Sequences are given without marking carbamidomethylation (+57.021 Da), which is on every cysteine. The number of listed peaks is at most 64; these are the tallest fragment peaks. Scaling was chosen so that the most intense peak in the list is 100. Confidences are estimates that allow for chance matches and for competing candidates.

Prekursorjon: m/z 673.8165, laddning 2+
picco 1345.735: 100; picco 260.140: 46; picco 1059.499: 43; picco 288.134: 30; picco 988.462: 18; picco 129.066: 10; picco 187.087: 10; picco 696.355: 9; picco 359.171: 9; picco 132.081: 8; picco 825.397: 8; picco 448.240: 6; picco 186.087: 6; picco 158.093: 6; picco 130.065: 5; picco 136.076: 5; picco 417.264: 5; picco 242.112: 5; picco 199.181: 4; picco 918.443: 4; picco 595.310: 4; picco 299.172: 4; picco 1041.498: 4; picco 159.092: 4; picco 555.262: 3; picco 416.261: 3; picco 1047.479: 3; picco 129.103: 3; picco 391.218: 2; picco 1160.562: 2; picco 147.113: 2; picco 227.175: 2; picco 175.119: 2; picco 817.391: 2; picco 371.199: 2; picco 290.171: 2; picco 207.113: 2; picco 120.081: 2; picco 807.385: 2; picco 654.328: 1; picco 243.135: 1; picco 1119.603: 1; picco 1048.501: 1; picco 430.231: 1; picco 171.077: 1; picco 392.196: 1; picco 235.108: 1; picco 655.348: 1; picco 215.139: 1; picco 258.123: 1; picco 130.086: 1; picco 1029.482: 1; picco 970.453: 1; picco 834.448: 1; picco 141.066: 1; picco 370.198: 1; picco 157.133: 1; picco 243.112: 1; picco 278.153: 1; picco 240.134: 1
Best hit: TWAYETFGTE[Methyl]K
Certainty: 0.90
Mods: methylation on E10
Formula: C63H87N13O20
Mass error: -0.4 ppm
Neutral mass: 1345.618 Da
Fragment ions:
| m/z | ion |
|---|---|
| 120.081 | F immonium |
| 129.103 | y1-H2O |
| 130.086 | y1-NH3 |
| 136.076 | Y immonium |
| 147.113 | y1 |
| 159.092 | W immonium |
| 207.113 | AY-CO internal |
| 235.108 | AY internal |
| 258.123 | WA internal |
| 260.140 | a2 |
| 288.134 | b2 |
| 290.171 | y2 |
| 359.171 | b3 |
| 391.218 | y3 |
| 430.231 | y4-H2O |
| 448.240 | y4 |
| 595.310 | y5 |
| 696.355 | y6 |
| 807.385 | y7-H2O |
| 825.397 | y7 |
| 970.453 | y8-H2O |
| 988.462 | y8 |
| 1059.499 | y9 |

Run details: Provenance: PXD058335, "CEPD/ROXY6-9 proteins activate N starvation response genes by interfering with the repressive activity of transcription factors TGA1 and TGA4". The sample was sourced from Arabidopsis thaliana. Sample details: strain: Col-0; material: root; treatment: biotin 150 µM, 1 h; extract: streptavidin pull-down of biotinylated proteins. The protein sample was treated with trypsin for digestion. Analysis was carried out on Q Exactive HF. Fragment peaks have been charge-reduced to 1+ wherever their charge could be determined.